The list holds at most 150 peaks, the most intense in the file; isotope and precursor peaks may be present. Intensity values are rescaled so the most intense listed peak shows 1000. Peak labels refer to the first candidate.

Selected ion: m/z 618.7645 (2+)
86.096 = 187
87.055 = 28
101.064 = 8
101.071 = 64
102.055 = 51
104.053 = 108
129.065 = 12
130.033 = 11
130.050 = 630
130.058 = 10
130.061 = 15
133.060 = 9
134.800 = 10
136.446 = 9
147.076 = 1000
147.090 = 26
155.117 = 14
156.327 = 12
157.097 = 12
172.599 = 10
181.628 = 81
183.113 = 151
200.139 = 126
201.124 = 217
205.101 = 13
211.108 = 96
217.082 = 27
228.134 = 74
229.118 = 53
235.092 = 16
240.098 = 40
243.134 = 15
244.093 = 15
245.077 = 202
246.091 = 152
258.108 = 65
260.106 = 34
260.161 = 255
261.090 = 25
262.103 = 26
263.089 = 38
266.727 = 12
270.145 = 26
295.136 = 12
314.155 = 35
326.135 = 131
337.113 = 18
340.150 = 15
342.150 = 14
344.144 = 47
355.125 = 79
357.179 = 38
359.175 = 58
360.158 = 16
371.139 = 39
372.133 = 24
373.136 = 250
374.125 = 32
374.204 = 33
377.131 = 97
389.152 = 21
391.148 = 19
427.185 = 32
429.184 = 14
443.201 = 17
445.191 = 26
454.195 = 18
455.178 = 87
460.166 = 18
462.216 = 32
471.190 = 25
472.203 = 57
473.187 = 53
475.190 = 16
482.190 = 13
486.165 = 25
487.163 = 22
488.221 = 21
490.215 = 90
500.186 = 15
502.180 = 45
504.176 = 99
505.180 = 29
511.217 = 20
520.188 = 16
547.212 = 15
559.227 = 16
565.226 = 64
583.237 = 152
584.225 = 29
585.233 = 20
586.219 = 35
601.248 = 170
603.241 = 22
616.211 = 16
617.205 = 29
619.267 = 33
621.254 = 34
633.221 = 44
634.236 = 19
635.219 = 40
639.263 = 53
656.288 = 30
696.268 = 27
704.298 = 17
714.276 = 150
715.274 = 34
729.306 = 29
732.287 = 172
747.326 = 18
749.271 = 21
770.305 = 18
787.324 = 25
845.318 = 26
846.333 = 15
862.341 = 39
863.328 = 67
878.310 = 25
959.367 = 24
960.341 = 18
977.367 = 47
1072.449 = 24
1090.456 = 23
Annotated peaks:
| m/z | ion |
|---|---|
| 147.076 | y1 |
| 130.050 | y1-17 |
| 260.161 | y2 |
| 373.136 | internal DEQ |
| 201.124 | a2 |
| 245.077 | internal DE |
| 86.096 | immonium L/I |
| 732.287 | b6 |
| 601.248 | b5 |
| 246.091 | internal MN |
| 583.237 | b5-18 |
| 714.276 | b6-18 |
| 326.135 | b3-18 |
| 200.139 | internal NI-28 |
| 104.053 | immonium M |
| 504.176 | internal DEQM |
| 377.131 | internal MMN |
| 211.108 | b2-18 |
| 490.215 | internal MMNI |
| 455.178 | b4-18 |
| 355.125 | internal DEQ-18 |
| 228.134 | internal NI |
| 863.328 | b7 |
| 258.108 | internal EQ |
| 101.071 | immonium Q |
| 359.175 | internal MNI |
| 472.203 | internal VDEQ |
| 473.187 | b4 |
| 229.118 | b2 |
| 102.055 | a1 |
| 977.367 | b8 |
| 344.144 | b3 |
| 240.098 | internal EQ-18 |
| 371.139 | internal EQM-18 |
| 263.089 | internal MM |
| 357.179 | y3-17 |
| 260.106 | internal QM |
| 715.274 | b6-18+i |
| 374.204 | y3 |
| 584.225 | b5-17 |
| 505.180 | internal DEQM+i |
| 87.055 | immonium N |
| 217.082 | internal DE-28 |
| 445.191 | a4 |
| 845.318 | b7-18 |
| 959.367 | b8-18 |
| 1072.449 | b9-18 |
| 1090.456 | b9 |
| 389.152 | internal EQM |
| 488.221 | y4-17 |
| 585.233 | b5-17+i |
| 391.148 | internal QMM |
| 960.341 | b8-17 |
| 747.326 | y6-17 |
| 235.092 | internal MM-28 |
| 520.188 | internal EQMM |
| 243.134 | y2-17 |
| 129.065 | y1-18 |
Candidate: EVDEQMMNIQ
Confidence: secure, 99%
Not ruled out: none found
Elemental formula: C49H81N13O20S2 | Monoisotopic mass: 1235.5162 Da | Precursor mass error: -1.4 ppm | Intensity explained: 78% | Backbone bonds with an ion: 8 of 9 | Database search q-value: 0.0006 | Specificity: one end was not made by the enzyme

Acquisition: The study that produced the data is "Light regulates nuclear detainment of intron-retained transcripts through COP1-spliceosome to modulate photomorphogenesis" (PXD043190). Taxonomy: Arabidopsis thaliana. Conditions of this sample: genotype: DCS1 overexpression (YFP tag); treatment: immunoprecipitation bait DCS1 (YFP tag). The enzyme used for digestion was trypsin. Instrument: Orbitrap Fusion; fragmentation: HCD.